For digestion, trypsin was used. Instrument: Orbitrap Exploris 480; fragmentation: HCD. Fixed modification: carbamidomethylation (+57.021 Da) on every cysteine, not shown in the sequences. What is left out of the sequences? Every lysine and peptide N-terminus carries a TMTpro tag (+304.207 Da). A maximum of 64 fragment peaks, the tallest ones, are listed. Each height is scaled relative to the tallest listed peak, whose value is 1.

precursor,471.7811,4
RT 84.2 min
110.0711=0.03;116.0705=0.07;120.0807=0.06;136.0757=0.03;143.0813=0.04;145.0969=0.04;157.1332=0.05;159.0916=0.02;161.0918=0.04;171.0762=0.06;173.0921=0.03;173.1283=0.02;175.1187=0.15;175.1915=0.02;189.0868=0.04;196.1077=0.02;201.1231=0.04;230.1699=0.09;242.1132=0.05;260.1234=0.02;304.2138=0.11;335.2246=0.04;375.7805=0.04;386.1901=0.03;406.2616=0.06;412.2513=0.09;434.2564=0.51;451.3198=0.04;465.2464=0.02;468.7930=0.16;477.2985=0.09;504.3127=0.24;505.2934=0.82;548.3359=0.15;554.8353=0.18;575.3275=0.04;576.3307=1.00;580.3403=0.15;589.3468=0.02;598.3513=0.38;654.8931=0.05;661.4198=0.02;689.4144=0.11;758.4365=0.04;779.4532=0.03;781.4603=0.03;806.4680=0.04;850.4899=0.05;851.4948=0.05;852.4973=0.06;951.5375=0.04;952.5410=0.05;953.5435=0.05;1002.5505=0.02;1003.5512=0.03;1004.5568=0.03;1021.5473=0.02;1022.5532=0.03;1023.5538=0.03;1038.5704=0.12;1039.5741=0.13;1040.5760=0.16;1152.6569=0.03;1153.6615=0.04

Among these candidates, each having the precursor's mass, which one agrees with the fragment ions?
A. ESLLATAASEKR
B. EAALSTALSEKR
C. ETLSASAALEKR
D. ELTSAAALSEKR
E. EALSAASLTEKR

B, namely EAALSTALSEKR. Matched b and y ions per candidate: 4 for A, 12 for B, 4 for C, 7 for D and 5 for E.

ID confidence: 0.99
What each peak is: y1 (175.1187), y2^2+ (304.2138), y4^2+ (412.2513), y5^2+ (468.7930), y6^2+ (504.3127), y7^2+ (554.8353), y8^2+ (598.3513), y9^2+ (654.8931), b1 (434.2564), b2 (505.2934), b3 (576.3307), b4 (689.4144), y4-NH3 (806.4680), y8-H2O^2+ (589.3468), b5-H2O (758.4365), a1 (406.2616), a2 (477.2985), a3 (548.3359), a4 (661.4198), internal-AA (143.0813), internal-TA-CO (145.0969), internal-ST-CO (161.0918), internal-ST-H2O (171.0762), internal-TA (173.0921), internal-LS-CO (173.1283), internal-ST (189.0868), internal-LS (201.1231), internal-STA-H2O (242.1132), internal-STA (260.1234)